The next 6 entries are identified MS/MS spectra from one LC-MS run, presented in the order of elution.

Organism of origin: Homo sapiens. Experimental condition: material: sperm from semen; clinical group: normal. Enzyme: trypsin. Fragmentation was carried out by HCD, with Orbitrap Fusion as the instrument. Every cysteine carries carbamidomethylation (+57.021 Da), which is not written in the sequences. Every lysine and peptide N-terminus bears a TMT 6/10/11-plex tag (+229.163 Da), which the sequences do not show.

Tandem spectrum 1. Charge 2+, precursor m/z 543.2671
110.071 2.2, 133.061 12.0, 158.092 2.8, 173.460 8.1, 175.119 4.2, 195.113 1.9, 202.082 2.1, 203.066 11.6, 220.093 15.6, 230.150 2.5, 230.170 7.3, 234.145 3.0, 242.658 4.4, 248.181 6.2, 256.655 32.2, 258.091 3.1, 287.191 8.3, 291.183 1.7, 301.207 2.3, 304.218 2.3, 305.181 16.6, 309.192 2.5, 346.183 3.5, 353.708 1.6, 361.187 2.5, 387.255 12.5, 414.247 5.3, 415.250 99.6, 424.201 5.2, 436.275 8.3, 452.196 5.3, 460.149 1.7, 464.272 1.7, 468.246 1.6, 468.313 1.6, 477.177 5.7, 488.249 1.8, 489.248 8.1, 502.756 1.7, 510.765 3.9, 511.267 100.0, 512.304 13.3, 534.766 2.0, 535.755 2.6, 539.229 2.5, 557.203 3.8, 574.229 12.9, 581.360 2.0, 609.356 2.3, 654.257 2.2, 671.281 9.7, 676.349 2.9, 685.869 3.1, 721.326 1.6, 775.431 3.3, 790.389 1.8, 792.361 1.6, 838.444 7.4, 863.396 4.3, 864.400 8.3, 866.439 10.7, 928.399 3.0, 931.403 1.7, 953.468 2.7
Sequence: AYM[+15.9949]ENGR
Certainty: strong
From protein: Xaa-Arg dipeptidase (PM20D2, Q8IYS1) | Position in protein: 326-332 | Species: Homo sapiens | Measured neutral mass: 1084.520 Da | Order taken from the database: M3-E4, N5-G6
Peaks accounted for: y1-NH3 (158.09), y1 (175.12), cleaved tag (230.17), b1 (301.21), y3 (346.18), a2 (436.28), b2 (464.27), p-CH4SO++ (511.27), b4-CH4SO (676.35), y6-CH4SO (721.33), b5-CH4SO (790.39)

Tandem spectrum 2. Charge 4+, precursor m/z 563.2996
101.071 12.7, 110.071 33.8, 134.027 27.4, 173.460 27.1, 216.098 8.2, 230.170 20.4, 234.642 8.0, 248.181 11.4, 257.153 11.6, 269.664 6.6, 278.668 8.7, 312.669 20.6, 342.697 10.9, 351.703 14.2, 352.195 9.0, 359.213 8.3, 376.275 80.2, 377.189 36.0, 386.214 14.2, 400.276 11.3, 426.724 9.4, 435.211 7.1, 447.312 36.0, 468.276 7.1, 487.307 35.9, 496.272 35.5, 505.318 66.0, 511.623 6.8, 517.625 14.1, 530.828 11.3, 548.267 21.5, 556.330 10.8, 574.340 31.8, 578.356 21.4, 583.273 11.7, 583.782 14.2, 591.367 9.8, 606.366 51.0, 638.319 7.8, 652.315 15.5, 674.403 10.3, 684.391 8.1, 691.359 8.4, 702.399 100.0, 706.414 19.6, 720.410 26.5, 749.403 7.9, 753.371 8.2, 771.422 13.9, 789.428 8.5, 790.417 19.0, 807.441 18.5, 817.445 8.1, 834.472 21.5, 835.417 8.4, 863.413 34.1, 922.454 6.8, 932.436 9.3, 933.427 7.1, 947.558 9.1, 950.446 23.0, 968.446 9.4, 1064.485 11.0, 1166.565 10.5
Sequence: EHQEVQDAHIQQMAK
Certainty: very strong
From protein: Cilia- and flagella- associated protein 210 (CFAP210, Q0VFZ6) | Position in protein: 427-441 | Species: Homo sapiens | Measured neutral mass: 2249.169 Da | Order taken from the database: Q6-D7
Peaks accounted for: immonium Q (101.07), immonium H (110.07), cleaved tag (230.17), b3++ (312.67), b1 (359.21), y1 (376.28), b4++ (377.19), b5++ (426.72), b9+++ (435.21), y2 (447.31), a2 (468.28), b2 (496.27), b7++ (548.27), y3 (578.36), b8++ (583.78), b9++ (652.32), y10-NH3++ (691.36), y4 (706.41), y11++ (749.40), b4 (753.37), y5-NH3 (817.45), y5 (834.47), b5-NH3 (835.42), y6 (947.56), b8 (1166.57)

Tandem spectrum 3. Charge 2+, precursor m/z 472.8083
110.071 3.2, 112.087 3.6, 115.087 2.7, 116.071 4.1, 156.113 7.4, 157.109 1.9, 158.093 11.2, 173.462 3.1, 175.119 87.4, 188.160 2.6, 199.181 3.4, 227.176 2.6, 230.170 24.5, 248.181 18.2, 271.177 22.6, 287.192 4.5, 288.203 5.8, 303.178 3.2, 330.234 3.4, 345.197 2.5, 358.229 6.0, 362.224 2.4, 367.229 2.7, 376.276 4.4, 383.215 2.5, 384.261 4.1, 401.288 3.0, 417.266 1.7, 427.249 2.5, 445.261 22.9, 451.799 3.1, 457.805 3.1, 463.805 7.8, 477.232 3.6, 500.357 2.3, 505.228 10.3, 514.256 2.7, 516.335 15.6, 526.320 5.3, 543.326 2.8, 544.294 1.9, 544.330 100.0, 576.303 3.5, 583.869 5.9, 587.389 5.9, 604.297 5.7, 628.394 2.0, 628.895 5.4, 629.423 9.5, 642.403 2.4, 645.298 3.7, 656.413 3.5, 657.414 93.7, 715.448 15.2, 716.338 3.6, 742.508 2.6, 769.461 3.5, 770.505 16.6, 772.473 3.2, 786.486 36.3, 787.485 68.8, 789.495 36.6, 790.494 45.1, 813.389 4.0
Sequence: GASVILR
Certainty: strong
Other possibilities: GASVIIR (very weak); GASVLLR (very weak)
Measured neutral mass: 943.602 Da | Order taken from the database: none
Peaks accounted for under the best match: immonium R-NH3 (112.09), y1-H2O (157.11), y1-NH3 (158.09), y1 (175.12), internal IL-CO (199.18), internal IL (227.18), cleaved tag (230.17), y2-NH3 (271.18), b1 (287.19), y2 (288.20), a2 (330.23), b2 (358.23), y3-NH3 (384.26), y3 (401.29), a3 (417.27), b3-H2O (427.25), b3 (445.26), p-H2O++ (463.81), y4 (500.36), a4 (516.34), b4-H2O (526.32), b4 (544.33), y5 (587.39), a5 (629.42), b5 (657.41), a6 (742.51), b6 (770.51)

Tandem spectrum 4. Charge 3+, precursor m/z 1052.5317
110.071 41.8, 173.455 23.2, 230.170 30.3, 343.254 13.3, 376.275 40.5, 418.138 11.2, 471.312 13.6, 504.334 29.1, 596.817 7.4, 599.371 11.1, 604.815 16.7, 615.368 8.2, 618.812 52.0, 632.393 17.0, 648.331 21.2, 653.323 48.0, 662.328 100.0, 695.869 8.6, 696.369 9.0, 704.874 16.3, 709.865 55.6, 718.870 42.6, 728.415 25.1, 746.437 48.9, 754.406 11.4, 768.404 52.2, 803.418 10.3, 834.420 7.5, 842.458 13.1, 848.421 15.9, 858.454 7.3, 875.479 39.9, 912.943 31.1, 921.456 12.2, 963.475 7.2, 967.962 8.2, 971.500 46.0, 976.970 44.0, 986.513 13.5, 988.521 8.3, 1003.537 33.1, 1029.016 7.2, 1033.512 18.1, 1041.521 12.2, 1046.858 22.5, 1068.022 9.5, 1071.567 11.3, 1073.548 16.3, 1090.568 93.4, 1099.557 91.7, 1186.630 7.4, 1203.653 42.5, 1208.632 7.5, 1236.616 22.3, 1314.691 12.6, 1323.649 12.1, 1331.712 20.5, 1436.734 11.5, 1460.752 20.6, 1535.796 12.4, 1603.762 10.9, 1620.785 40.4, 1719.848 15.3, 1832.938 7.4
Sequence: LQQENEQHSLVCEQLSQENQQK
Certainty: very strong
From protein: Cilia- and flagella-associated protein 58 (CFAP58, Q5T655) | Position in protein: 284-305 | Species: Homo sapiens | Measured neutral mass: 3154.573 Da | Order taken from the database: none
Peaks accounted for: immonium H (110.07), cleaved tag (230.17), b1 (343.25), y1 (376.28), internal CEQ (418.14), b2 (471.31), y2 (504.33), b3 (599.37), y3-NH3 (615.37), b8++ (618.81), y3 (632.39), b9-H2O++ (653.32), b9++ (662.33), b10-H2O++ (709.87), b10++ (718.87), b4 (728.42), y4 (746.44), b11++ (768.40), b5 (842.46), b12++ (848.42), y5-NH3 (858.45), y5 (875.48), b13++ (912.94), b14-H2O++ (967.96), b6 (971.50), b14++ (976.97), y6-NH3 (986.51), y6 (1003.54), y15++ (1029.02), b15++ (1033.51), p-NH3+++ (1046.86), b16-H2O++ (1068.02), a7 (1071.57), y7-NH3 (1073.55), y7 (1090.57), b7 (1099.56), y8-NH3 (1186.63), y8 (1203.65), b8 (1236.62), y9-NH3 (1314.69), b9 (1323.65), y9 (1331.71), b10 (1436.73), y10 (1460.75), b11 (1535.80), y11-NH3 (1603.76), y11 (1620.79), y12 (1719.85), y13 (1832.94)

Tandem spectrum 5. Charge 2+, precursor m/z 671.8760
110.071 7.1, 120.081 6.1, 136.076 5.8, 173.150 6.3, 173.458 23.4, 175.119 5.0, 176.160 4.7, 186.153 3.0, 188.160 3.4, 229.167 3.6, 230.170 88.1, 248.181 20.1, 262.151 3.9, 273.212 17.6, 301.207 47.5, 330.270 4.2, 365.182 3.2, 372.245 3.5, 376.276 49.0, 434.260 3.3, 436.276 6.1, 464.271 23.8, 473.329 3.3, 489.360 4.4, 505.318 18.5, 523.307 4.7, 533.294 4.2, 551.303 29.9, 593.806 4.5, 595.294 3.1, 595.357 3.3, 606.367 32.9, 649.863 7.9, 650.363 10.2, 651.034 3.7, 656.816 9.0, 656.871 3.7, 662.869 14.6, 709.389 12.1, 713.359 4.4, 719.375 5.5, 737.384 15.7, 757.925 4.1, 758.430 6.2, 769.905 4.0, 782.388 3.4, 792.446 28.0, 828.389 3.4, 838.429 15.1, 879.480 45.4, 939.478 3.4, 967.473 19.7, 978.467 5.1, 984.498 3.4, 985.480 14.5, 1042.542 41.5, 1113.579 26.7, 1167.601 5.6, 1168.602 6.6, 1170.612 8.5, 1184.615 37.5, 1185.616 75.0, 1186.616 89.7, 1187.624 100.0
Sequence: AYSWTEK
Certainty: very strong
Measured neutral mass: 1341.737 Da | Order taken from the database: none
Peaks accounted for: immonium Y (136.08), cleaved tag (230.17), a1 (273.21), b1 (301.21), y1 (376.28), a2 (436.28), b2 (464.27), y2 (505.32), a3 (523.31), b3-H2O (533.29), b3 (551.30), y3 (606.37), p-H2O++ (662.87), a4 (709.39), b4-H2O (719.38), b4 (737.38), y4 (792.45), b5 (838.43), y5 (879.48), a6 (939.48), b6 (967.47), y6 (1042.54)

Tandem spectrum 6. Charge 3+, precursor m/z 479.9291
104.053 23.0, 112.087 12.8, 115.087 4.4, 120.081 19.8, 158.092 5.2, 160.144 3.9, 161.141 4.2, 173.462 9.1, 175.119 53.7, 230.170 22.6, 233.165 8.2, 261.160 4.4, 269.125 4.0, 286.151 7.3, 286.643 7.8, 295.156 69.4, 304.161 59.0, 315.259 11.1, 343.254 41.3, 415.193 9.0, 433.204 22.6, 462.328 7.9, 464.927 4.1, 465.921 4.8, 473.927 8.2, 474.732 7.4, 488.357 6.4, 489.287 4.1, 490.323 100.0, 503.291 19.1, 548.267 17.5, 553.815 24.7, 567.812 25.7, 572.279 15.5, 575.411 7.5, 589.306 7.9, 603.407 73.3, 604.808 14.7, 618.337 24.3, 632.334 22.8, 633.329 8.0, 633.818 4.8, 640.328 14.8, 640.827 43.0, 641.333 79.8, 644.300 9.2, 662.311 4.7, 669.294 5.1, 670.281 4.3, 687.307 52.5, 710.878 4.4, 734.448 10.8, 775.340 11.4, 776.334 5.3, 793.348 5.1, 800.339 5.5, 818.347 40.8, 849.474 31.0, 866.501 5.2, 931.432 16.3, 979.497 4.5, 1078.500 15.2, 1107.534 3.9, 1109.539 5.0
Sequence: LFLMDREER
Certainty: very strong
From protein: Fibrous sheath-interacting protein 2 (FSIP2, Q5CZC0) | Position in protein: 227-235 | Species: Homo sapiens | Measured neutral mass: 1436.765 Da | Order taken from the database: none
Peaks accounted for: immonium M (104.05), immonium R-NH3 (112.09), immonium F (120.08), y1-NH3 (158.09), y1 (175.12), cleaved tag (230.17), internal FL-CO (233.17), internal FL (261.16), y2-H2O (286.15), y4-NH3++ (286.64), y4++ (295.16), y2 (304.16), a1 (315.26), b1 (343.25), y3-H2O (415.19), y3 (433.20), a2 (462.33), p-H2O+++ (473.93), y7++ (474.73), b2 (490.32), b6++ (503.29), y8++ (548.27), b7++ (567.81), y4-NH3 (572.28), a3 (575.41), y4 (589.31), b3 (603.41), b8++ (632.33), y5-NH3 (687.31), b4 (734.45), y6-NH3 (818.35), b5 (849.47), y7-NH3 (931.43), y8-NH3 (1078.50)